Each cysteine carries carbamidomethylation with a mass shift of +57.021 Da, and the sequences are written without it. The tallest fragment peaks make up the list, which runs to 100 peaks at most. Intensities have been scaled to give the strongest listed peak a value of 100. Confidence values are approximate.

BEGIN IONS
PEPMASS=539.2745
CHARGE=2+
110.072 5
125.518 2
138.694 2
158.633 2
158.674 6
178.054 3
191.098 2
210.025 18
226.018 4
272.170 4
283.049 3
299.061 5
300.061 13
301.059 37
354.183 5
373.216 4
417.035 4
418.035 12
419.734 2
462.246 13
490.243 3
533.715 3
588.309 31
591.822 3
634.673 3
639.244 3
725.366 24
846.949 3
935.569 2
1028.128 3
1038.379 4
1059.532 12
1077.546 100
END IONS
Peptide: (-17.03)-QQLHSQTPR
Assignment confidence: very strong, 99%
PTMs: cyclisation to pyroglutamate on the N-terminus
Theoretical neutral mass: 1076.5363 Da
Mass error: -1.7 ppm
Intensity explained: 57%
Species: Escherichia coli
Ions assigned:
| m/z | ion |
|---|---|
| 110.072 | Imm-H |
| 272.170 | y2 |
| 354.183 | y6-H2O 2+ |
| 373.216 | y3 |
| 419.734 | y7 2+ |
| 462.246 | a4 |
| 490.243 | b4 |
| 588.309 | y5 |
| 725.366 | y6 |
| 1077.546 | precursor |

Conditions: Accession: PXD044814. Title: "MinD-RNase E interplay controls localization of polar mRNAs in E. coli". In terms of species, the sample is from Escherichia coli. Sample details: strain: chi1488 (minicell-producing); material: minicells (cell poles); extract: anti-GFP pull-down of MS2-GFP-bound RNA, on-bead tryptic digest. The peptides come from proteins digested with trypsin. What were the spectra measured on? Q Exactive Plus. Where isotope peaks gave a fragment's charge, it was converted to its singly charged m/z.